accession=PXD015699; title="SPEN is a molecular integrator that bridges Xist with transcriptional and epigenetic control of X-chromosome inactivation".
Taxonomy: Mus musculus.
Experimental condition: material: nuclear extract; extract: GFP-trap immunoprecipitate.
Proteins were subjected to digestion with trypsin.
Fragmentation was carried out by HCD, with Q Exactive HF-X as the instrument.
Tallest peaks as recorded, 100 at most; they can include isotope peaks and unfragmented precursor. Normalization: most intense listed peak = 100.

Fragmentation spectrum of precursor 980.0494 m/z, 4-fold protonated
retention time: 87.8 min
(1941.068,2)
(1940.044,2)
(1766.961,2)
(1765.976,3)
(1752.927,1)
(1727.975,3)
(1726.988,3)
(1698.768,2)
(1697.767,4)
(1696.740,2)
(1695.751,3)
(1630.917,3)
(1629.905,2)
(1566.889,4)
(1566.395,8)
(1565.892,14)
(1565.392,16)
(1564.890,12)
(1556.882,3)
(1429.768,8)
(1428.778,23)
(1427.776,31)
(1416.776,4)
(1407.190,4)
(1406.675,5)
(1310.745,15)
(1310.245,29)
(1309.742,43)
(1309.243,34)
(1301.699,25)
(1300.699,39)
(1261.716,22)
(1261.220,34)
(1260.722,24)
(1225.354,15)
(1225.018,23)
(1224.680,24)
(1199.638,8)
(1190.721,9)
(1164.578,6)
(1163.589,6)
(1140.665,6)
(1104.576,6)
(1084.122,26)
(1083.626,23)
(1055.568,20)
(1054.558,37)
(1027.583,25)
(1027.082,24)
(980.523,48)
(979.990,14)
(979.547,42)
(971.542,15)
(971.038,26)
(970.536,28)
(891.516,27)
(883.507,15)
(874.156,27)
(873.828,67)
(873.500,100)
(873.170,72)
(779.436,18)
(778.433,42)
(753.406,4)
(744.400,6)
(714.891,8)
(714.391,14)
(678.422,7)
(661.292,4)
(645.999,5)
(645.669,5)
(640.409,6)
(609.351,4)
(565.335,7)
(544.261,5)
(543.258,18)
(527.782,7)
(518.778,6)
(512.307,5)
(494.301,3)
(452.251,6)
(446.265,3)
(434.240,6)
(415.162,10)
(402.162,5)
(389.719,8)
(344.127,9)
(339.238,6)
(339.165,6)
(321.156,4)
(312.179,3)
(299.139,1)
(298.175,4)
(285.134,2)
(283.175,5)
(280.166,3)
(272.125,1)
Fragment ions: [(272.125, "int. SSP"), (280.166, "int. PSL-H2O"), (298.175, "int. PSL"), (312.179, "y2"), (339.165, "int. PPGS"), (339.238, "int. PIK"), (344.127, "int. PMD"), (389.719, "y6 2+"), (415.162, "int. PMDA"), (446.265, "y7 2+"), (452.251, "int. PPGSI"), (512.307, "int. PSLLT"), (543.258, "int. PMDAK"), (544.261, "int. PMDAK isotope"), (565.335, "int. PPGSIL"), (661.292, "b6"), (714.391, "y12 2+"), (714.891, "y12 2+ isotope"), (778.433, "y6"), (779.436, "y6 isotope"), (873.170, "y24 3+"), (873.500, "y24 3+ isotope"), (873.828, "y24 3+ 2nd isotope"), (874.156, "y24 3+ 3rd isotope"), (883.507, "y15 2+"), (891.516, "y7"), (970.536, "y17 2+"), (971.038, "y17 2+ isotope"), (971.542, "y17 2+ 2nd isotope"), (1027.082, "y18 2+"), (1027.583, "y18 2+ isotope"), (1083.626, "y19 2+"), (1084.122, "y19 2+ isotope"), (1199.638, "b11"), (1260.722, "y23 2+"), (1261.220, "y23 2+ isotope"), (1261.716, "y23 2+ 2nd isotope"), (1300.699, "b12"), (1301.699, "b12 isotope"), (1309.243, "y24 2+"), (1309.742, "y24 2+ isotope"), (1310.245, "y24 2+ 2nd isotope"), (1310.745, "y24 2+ 3rd isotope"), (1427.776, "y12"), (1428.778, "y12 isotope"), (1564.890, "y29 2+"), (1565.392, "y29 2+ isotope"), (1565.892, "y29 2+ 2nd isotope"), (1566.395, "y29 2+ 3rd isotope")]
Candidate sequences:
#1 VFPMDAKPSLLTPPGSILISSPIKPNPLDLPQLQHR (0.90)
Mods: none
Chemical formula: C180H294N46O49S
Matched intensity: 73%
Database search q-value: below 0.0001
Protein match: Nuclear receptor corepressor 1 (Ncor1, Q5RIM6)
Residues: 911-946
Taxon: Mus musculus
Measured neutral mass: 3916.168 Da
Order taken from the database: V1-A6, P8-L11, P14-I17, P22-K24, P25-D29, P31-Q34, H35-R36